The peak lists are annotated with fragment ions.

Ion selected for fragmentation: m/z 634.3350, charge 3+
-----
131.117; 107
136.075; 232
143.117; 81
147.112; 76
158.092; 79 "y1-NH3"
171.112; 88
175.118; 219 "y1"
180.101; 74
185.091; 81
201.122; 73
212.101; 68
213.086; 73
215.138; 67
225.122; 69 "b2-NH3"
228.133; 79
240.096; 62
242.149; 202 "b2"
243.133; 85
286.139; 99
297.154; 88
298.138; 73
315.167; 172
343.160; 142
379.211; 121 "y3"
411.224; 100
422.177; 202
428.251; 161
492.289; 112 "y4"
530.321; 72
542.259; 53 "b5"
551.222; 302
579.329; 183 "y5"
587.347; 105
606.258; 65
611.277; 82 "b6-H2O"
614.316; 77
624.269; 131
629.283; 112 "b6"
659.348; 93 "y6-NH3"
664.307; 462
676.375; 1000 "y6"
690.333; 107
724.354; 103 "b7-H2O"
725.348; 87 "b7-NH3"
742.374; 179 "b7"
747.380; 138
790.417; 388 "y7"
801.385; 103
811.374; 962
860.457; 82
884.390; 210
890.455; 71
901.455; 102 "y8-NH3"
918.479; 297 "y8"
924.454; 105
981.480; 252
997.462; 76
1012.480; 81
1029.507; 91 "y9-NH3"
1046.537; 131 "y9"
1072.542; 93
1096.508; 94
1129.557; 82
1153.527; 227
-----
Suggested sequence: LQGQDSLLQQNPSLGFR
Certainty: 99%
Alternative assignments: none
Formula: C82H133N25O27; Calculated mass: 1899.9803 Da; Precursor error: +1.5 ppm; Backbone bonds with an ion: 12 of 16; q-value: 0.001; Source protein: ATP1B (MEDL_16794, A0A8S3R2X9); Measured neutral mass: 1899.983 Da

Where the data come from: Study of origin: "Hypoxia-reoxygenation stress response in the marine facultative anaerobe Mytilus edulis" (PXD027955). The specimen is from Mytilus edulis. Experimental condition: material: digestive gland mitochondria; extract: phosphoprotein enrichment; treatment: normoxic control. The protein sample was treated with trypsin for digestion. Recorded on Q Exactive.